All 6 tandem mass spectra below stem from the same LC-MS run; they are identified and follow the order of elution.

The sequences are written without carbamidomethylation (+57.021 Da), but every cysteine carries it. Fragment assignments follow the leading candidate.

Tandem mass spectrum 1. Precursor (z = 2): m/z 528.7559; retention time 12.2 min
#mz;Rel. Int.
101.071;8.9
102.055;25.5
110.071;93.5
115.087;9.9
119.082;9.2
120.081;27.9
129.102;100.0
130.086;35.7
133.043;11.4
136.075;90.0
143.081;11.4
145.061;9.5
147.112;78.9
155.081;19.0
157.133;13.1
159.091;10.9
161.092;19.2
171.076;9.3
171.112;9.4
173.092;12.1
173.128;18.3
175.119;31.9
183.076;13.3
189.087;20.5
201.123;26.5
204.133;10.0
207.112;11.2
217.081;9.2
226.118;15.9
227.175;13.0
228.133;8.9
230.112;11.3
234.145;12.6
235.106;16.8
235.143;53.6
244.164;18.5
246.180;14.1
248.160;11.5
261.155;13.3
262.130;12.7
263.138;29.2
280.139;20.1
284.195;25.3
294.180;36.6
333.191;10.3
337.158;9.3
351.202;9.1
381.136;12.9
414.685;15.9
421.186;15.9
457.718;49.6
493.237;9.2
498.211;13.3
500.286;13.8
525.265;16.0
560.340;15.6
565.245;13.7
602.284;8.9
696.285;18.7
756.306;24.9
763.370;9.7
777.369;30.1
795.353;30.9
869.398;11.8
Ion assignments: 147.112 y1; 261.155 y2; 421.186 y3; 777.369 y6; 457.718 y7^2+; 493.237 y8^2+; 143.081 b2; 280.139 b3; 337.158 b4; 129.102 y1-H2O; 130.086 y1-NH3; 262.130 b3-H2O; 115.087 a2; 110.071 immonium H; 133.043 immonium C(cam); 159.091 immonium W
Putative IDs: {"AAHGWLCNK": 0.99}
Mass error: +0.2 ppm
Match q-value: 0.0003

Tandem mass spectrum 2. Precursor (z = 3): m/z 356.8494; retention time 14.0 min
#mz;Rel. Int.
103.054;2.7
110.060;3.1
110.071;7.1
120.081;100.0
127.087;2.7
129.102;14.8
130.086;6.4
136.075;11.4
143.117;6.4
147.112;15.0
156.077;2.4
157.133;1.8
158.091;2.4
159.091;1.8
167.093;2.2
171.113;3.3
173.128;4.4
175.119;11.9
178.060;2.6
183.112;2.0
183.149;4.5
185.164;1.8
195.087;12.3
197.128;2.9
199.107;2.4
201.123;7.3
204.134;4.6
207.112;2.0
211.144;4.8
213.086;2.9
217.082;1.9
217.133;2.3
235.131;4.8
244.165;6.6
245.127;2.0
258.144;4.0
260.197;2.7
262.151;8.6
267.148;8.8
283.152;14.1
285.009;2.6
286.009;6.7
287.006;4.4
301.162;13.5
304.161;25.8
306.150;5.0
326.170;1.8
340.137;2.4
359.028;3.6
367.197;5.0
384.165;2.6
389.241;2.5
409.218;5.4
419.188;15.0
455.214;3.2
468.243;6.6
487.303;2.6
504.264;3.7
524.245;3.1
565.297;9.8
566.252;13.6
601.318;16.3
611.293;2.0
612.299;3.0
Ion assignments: 175.119 y1; 262.151 y2; 409.218 y3; 524.245 y4; 258.144 b2; 158.091 y1-NH3; 245.127 y2-NH3; 120.081 immonium F
Putative IDs: {"KESLSDFSR": 0.98}
Mass error: +1.5 ppm
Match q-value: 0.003

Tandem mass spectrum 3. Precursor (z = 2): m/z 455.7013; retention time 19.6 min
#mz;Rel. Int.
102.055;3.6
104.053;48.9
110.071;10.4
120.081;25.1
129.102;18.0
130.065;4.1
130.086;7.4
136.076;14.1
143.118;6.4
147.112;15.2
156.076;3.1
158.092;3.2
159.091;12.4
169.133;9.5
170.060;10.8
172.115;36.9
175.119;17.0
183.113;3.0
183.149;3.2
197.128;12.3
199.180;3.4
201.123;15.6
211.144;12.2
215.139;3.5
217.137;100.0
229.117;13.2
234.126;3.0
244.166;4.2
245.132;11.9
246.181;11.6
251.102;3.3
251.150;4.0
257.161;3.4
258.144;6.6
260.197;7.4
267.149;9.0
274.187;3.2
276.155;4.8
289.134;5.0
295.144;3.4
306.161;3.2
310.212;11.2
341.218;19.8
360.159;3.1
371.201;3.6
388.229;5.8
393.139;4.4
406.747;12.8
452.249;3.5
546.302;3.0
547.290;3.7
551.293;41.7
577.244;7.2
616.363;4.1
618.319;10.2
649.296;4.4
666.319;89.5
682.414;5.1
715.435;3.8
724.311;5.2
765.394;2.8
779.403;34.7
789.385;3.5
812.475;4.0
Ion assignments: 147.112 y1; 276.155 y2; 577.244 y5; 724.311 y6; 129.102 y1-H2O; 130.086 y1-NH3; 258.144 y2-H2O; 306.161 a2; 102.055 immonium E; 120.081 immonium F; 159.091 immonium W
Putative IDs: {"WFGEDEK": 0.90}
Mass error: +1.3 ppm
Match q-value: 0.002

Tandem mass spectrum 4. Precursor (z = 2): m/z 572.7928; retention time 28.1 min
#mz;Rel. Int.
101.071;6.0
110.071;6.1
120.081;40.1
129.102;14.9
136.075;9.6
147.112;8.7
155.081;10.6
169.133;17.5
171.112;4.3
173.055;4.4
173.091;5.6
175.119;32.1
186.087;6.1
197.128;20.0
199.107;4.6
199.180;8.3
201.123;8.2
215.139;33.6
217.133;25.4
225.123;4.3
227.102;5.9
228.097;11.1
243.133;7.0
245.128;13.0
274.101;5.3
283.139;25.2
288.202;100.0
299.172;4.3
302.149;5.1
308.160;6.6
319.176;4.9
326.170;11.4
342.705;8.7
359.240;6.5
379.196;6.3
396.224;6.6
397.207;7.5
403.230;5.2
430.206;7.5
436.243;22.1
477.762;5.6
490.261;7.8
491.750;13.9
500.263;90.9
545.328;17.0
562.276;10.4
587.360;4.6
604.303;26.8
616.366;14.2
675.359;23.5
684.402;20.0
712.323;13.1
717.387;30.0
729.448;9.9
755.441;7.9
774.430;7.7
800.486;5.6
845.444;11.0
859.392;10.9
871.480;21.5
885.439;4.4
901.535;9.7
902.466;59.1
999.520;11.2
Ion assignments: 175.119 y1; 562.276 y4; 675.359 y5; 774.430 y6; 871.480 y7; 436.243 y7^2+; 173.055 b2; 274.101 b3; 477.762 y8-H2O^2+
Putative IDs: {"DGTPVLCLNR": 0.90}
Mass error: +0.4 ppm
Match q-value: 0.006

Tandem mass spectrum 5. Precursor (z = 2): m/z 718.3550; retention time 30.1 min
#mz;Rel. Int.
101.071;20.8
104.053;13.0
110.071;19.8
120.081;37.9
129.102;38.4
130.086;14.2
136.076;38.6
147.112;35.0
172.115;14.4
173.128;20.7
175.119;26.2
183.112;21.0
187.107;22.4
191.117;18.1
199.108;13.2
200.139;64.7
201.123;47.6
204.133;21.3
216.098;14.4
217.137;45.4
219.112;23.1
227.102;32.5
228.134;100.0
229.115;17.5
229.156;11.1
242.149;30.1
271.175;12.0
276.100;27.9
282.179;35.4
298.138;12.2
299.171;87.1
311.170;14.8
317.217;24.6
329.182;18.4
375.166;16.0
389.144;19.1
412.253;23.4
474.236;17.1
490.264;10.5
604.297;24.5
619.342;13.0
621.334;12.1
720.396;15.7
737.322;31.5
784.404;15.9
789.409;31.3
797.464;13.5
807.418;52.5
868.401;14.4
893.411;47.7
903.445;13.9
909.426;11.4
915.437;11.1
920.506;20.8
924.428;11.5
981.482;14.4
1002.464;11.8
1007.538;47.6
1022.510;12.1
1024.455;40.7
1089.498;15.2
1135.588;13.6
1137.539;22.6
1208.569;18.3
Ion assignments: 147.112 y1; 204.133 y2; 490.264 y5; 737.322 y7; 893.411 y9; 1024.455 y10; 1137.539 y11; 1208.569 y12; 228.134 b2; 299.171 b3; 412.253 b4; 129.102 y1-H2O; 130.086 y1-NH3; 187.107 y2-NH3; 200.139 a2; 271.175 a3; 375.166 int(MGVS); 101.071 immonium Q; 104.053 immonium M
Putative IDs: {"NLALMGVSCGTQGK": 0.99}
Mass error: -0.3 ppm
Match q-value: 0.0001

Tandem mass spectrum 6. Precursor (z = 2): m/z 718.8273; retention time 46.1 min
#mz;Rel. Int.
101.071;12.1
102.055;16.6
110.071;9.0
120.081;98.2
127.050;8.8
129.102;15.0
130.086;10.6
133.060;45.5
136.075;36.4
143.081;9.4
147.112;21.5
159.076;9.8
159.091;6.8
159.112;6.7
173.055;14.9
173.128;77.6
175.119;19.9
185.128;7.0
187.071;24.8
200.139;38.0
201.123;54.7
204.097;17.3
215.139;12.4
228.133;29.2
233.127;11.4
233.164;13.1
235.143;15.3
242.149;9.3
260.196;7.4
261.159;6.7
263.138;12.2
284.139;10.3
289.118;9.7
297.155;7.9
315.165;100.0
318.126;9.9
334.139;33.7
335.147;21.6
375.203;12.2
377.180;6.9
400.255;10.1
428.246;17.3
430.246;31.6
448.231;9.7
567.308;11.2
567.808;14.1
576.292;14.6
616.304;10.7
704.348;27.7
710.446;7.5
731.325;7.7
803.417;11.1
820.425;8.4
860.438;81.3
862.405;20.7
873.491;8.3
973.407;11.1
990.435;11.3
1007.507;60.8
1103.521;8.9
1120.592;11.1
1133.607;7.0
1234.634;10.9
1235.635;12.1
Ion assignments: 147.112 y1; 430.246 y3; 616.304 y5; 731.325 y6; 990.435 y8; 1103.521 y9; 187.071 b2; 334.139 b3; 129.102 y1-H2O; 130.086 y1-NH3; 973.407 y8-NH3; 159.076 a2; 101.071 immonium Q; 102.055 immonium E; 120.081 immonium F; 159.091 immonium W
Putative IDs: {"DAFLQMDGEPWK": 0.99}
Mass error: -2.9 ppm
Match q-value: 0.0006
Probably co-isolated: SINLFGVQQICR (2+, m/z 717.88): 175.119 y1; 201.123 b2; 315.165 b3; 335.147 y2; 428.246 b4; 448.231 y3; 576.292 y4; 704.348 y5; 803.417 y6; 860.438 y7; 1007.507 y8; 1120.592 y9; 1234.634 y10

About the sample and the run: The origin of the sample is Arabidopsis thaliana. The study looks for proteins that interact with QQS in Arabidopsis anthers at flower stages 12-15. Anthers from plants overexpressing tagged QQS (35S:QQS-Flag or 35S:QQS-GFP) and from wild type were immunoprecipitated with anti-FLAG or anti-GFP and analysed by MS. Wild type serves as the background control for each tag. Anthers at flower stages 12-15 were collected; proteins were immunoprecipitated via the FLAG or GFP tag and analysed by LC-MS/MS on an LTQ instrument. Conditions of this sample: material: anthers; time: flower stage 12-15; genotype: QQS overexpression (35S:QQS-Flag); extract: anti-FLAG immunoprecipitation. Proteolysis was carried out with trypsin. Instrument used: LTQ. Fragmentation used: HCD.